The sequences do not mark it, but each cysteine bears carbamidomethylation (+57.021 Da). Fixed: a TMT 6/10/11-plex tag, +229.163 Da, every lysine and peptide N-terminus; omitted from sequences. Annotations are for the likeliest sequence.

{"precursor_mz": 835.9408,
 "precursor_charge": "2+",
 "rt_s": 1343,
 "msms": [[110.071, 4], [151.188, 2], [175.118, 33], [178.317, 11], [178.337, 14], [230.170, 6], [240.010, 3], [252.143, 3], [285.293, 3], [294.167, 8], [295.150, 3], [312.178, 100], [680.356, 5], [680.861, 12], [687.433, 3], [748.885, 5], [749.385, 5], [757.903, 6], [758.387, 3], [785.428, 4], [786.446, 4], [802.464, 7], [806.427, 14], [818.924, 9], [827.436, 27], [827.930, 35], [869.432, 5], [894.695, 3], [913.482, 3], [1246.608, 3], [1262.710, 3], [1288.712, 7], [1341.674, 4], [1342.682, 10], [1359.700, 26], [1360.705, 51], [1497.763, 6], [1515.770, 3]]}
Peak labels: 175.118 y(1) +R, 312.178 y(2) +H, 869.432 y(7), 687.433 b(4), 802.464 b(5) +D, 1359.700 b(10), 680.356 b(10)²⁺, 748.885 b(11)²⁺ +H, 294.167 y(2)-H2O, 295.150 y(2)-NH3, 785.428 b(5)-NH3, 1342.682 b(10)-NH3, 827.436 p-NH3²⁺, 110.071 H immonium, 230.170 intact tag, 749.385 b(11)²⁺ 13C, 827.930 p-NH3²⁺ 13C
Candidate peptides:
1. STLRDQINSDHR (prob. 0.90)
PTMs: only the fixed ones
Chemical formula: C65[13C]4H116N23[15N]O24
Calculated mass: 1669.8699 Da
Error: -1.7 ppm
Backbone bonds with an ion: 4 of 11
Protein match: Splicing factor 3A subunit 3 (SF3A3, Q12874)
Taxon: Homo sapiens
Order not fixed by the main ion series: S1-R4, Q6-D10

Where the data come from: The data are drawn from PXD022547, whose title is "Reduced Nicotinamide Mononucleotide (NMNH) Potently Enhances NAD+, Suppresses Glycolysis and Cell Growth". The specimen is from Homo sapiens. Sample details: material: cultured cells. enzyme=trypsin. MS instrument: Orbitrap Fusion Lumos | fragmentation: HCD.